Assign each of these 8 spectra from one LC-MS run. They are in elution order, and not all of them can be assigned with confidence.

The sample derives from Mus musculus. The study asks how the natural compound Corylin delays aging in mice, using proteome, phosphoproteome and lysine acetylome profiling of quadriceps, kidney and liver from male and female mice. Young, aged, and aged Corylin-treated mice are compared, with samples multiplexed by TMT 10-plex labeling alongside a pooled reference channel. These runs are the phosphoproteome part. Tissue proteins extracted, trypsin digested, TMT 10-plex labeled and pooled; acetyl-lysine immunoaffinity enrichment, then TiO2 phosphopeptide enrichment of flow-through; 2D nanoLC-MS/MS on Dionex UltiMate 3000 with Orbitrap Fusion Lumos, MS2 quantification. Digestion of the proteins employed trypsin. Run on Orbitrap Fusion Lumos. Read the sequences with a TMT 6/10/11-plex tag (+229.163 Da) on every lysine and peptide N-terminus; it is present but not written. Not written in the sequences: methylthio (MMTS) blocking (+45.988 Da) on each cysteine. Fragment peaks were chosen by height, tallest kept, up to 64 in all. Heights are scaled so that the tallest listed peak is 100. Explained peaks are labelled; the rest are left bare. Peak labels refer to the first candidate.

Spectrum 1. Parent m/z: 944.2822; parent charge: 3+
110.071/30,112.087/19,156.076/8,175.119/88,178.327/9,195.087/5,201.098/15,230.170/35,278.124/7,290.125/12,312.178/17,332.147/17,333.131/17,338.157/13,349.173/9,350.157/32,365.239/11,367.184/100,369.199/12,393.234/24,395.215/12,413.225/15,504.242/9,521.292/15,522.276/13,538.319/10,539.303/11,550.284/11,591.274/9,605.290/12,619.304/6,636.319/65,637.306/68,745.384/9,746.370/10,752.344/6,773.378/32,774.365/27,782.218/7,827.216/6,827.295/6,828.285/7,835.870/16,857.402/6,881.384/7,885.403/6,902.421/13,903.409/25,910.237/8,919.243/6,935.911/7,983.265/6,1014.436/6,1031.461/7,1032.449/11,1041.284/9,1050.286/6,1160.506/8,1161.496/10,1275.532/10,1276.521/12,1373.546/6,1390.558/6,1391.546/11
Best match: no confident match

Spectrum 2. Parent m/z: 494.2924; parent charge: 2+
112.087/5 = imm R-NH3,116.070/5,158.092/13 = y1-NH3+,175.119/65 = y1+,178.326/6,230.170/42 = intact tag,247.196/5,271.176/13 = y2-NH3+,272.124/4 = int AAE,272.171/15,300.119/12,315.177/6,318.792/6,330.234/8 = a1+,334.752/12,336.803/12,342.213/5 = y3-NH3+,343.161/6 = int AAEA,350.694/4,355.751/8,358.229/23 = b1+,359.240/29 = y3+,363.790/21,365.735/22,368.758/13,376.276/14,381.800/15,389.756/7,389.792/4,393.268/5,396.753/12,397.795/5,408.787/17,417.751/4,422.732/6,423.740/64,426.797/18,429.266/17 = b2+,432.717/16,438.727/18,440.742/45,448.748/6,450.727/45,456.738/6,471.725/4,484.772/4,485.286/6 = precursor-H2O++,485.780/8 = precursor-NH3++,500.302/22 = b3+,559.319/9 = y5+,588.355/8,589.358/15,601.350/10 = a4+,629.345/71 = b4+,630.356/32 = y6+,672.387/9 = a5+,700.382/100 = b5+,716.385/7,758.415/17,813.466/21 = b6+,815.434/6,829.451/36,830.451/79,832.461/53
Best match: QAAEAIR
How sure: fairly confident, 85%
Next best: other (doubtful, 15%)
Molecular formula: C39[13C]4H75N12[15N]O13
Share of listed intensity explained: 43%
Source protein: Myosin-4 (Myh4, Q5SX39)

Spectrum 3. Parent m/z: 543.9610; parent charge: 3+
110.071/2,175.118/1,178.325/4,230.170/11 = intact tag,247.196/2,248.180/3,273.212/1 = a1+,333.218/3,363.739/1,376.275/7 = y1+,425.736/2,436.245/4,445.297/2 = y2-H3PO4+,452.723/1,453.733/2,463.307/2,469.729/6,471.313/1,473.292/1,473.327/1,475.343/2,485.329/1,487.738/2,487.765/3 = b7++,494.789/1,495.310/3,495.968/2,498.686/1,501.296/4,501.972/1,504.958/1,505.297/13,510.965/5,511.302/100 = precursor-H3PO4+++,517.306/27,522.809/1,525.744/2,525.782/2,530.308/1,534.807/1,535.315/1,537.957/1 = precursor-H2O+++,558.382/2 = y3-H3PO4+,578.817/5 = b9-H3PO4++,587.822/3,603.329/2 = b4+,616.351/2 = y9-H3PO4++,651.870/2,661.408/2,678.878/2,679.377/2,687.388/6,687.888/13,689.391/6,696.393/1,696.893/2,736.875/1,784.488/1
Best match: ANSTQSRLS(ph)K
How sure: tentative, 55%
Next best: ANSTQS(ph)RLSK (doubtful, 25%); other (doubtful, 20%)
The peaks do not settle the modification site.

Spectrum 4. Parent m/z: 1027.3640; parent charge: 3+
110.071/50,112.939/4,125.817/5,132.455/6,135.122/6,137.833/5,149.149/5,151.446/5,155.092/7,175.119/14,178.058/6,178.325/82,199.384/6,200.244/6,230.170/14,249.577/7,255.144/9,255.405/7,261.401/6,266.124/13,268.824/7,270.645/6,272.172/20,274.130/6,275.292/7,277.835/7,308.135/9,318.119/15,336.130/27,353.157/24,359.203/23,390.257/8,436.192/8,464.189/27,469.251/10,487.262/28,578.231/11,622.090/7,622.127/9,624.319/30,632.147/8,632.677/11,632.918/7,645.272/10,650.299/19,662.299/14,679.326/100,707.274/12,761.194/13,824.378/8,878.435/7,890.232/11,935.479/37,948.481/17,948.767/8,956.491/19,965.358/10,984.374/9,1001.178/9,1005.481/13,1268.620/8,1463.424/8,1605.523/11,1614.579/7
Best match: none found

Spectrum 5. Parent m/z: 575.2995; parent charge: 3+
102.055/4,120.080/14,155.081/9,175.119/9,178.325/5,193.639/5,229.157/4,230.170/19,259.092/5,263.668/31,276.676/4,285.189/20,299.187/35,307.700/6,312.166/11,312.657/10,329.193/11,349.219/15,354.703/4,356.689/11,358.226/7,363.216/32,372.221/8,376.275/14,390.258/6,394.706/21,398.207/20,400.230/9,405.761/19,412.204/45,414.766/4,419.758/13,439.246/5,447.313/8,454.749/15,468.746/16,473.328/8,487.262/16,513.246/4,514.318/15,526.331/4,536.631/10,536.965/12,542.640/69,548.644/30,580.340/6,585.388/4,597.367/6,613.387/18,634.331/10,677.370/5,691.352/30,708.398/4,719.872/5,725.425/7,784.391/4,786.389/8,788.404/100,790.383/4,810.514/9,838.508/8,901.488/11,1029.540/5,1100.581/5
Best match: not identified

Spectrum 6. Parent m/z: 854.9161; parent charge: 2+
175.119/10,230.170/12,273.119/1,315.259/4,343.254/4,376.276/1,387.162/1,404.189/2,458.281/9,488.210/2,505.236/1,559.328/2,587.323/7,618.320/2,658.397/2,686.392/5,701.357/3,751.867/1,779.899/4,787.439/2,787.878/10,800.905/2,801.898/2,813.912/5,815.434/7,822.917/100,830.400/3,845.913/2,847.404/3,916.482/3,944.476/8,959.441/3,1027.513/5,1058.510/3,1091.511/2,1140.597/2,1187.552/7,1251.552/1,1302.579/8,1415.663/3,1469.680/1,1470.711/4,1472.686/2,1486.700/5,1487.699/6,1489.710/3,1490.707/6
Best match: unknown

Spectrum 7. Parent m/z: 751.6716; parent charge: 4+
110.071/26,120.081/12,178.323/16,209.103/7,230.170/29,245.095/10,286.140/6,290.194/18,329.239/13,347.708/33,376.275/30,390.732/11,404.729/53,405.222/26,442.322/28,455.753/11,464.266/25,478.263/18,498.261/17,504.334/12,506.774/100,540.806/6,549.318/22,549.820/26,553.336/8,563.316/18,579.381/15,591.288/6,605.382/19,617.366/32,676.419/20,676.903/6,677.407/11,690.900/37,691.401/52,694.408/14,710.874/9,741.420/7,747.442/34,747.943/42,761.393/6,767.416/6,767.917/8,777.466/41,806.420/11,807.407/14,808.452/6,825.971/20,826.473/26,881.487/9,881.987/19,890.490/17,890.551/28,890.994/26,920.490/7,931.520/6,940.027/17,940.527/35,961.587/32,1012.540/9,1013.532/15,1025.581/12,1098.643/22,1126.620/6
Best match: no reliable match

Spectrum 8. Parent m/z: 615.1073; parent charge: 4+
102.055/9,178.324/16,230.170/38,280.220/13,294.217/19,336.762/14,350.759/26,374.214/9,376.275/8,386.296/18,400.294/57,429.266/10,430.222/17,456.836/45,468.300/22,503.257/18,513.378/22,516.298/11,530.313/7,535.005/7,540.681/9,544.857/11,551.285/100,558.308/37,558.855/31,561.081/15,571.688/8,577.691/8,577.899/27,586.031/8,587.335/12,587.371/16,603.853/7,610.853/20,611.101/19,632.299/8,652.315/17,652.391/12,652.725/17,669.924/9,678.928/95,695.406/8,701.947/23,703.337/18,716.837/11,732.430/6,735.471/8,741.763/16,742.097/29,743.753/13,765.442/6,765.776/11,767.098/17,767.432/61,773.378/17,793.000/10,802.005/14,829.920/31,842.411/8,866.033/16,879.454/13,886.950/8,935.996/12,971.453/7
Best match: not identified